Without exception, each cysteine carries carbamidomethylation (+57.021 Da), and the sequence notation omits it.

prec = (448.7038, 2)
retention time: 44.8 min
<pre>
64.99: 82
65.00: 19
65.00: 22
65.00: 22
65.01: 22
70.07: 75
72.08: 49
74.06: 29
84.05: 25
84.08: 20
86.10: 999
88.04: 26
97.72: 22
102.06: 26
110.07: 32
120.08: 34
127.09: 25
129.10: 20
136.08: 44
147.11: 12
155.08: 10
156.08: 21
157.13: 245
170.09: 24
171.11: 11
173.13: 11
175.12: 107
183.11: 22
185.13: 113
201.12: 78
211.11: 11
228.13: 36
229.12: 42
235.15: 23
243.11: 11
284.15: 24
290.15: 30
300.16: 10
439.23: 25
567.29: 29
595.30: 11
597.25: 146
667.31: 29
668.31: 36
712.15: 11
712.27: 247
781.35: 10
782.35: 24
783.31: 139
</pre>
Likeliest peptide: LADFCDR [very likely]
Mass error: +8.1 ppm
Matched intensity: 67%
Bond coverage: 5 of 6
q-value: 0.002
Protein match: Failed axon connections homolog (NEMVEDRAFT_v1g98829, A7RZI7)
Organism: Nematostella vectensis
Residues the ladder does not order: F4-C5
Identified fragments: 86.10 L/I immonium | 88.04 D immonium | 120.08 F immonium | 157.13 a2 | 175.12 y1 | 185.13 b2 | 290.15 y2 | 300.16 b3 | 597.25 y4 | 712.27 y5 | 783.31 y6

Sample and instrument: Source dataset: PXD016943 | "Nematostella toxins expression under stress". The sample originates from Nematostella vectensis. Recorded for this sample: material: whole polyps (3 females pooled); strain: North Carolina population; treatment: control (20 °C, normal conditions). The protease used was trypsin. The fragmentation method was HCD, and the measurements were made on Q Exactive.